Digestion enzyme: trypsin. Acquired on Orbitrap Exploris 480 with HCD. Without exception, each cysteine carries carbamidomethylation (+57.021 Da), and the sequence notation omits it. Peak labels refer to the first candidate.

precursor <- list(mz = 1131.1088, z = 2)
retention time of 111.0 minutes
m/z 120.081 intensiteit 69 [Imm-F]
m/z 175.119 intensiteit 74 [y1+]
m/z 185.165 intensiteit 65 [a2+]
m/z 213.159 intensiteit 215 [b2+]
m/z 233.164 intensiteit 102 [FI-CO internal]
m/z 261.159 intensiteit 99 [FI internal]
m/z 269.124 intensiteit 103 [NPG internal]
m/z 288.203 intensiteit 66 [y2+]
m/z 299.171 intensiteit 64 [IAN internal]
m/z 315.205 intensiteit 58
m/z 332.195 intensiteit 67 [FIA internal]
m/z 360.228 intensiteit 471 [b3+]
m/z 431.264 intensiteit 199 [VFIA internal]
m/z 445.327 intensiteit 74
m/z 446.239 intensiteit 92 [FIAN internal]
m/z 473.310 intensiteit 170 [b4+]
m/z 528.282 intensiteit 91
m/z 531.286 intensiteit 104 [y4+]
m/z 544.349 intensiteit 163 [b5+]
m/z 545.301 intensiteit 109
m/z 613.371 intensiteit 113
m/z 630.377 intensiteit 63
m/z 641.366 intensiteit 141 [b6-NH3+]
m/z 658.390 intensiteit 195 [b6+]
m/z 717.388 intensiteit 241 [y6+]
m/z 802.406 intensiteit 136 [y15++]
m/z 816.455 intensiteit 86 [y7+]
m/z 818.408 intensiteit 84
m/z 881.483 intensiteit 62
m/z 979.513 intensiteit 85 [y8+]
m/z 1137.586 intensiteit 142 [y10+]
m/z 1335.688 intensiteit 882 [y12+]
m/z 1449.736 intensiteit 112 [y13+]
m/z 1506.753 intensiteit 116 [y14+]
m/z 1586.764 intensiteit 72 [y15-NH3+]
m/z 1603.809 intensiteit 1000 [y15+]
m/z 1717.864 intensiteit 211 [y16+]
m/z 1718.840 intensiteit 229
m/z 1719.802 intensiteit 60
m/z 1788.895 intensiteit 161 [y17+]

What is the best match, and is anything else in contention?
IVFIANPGNPTGTYVSVNEIR
How sure: fairly high, 90%
Alternative assignments: n/a

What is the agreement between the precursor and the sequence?
theoretical_mz=1131.0999; error=+7.9 ppm.